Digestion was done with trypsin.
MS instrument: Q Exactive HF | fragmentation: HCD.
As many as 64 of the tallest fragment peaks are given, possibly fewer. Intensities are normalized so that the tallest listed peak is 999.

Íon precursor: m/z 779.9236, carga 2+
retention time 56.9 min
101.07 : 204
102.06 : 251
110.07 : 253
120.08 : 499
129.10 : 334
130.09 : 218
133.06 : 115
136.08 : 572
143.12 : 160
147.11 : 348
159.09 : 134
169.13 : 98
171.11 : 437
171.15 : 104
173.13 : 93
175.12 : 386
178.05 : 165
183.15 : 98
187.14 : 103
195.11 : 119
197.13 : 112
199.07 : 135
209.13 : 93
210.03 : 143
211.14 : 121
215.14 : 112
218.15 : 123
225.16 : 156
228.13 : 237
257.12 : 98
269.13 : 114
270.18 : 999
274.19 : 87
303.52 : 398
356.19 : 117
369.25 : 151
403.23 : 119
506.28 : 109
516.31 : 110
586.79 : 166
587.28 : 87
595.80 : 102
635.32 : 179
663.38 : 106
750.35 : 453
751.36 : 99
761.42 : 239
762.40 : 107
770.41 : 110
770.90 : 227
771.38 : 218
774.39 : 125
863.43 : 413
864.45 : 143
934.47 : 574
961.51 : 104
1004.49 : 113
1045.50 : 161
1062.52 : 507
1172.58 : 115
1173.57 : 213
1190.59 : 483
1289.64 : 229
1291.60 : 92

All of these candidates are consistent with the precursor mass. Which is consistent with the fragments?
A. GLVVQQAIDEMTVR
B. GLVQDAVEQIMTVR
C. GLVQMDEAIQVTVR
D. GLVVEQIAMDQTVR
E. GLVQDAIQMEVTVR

The answer is A.

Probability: 99%
Annotated peaks: {"immonium Q": 101.07, "immonium E": 102.06, "a2": 143.12, "b2": 171.11, "y1": 175.12, "int(VQ)": 228.13, "int(QQ)": 257.12, "b3": 270.18, "y2": 274.19, "int(VQQ)": 356.19, "b4": 369.25, "y4": 506.28, "y10-H2O++": 586.79, "y10-NH3++": 587.28, "y10++": 595.80, "y5": 635.32, "y6": 750.35, "y7": 863.43, "y8": 934.47, "y9-NH3": 1045.50, "y9": 1062.52, "y10-H2O": 1172.58, "y10-NH3": 1173.57, "y10": 1190.59, "y11": 1289.64}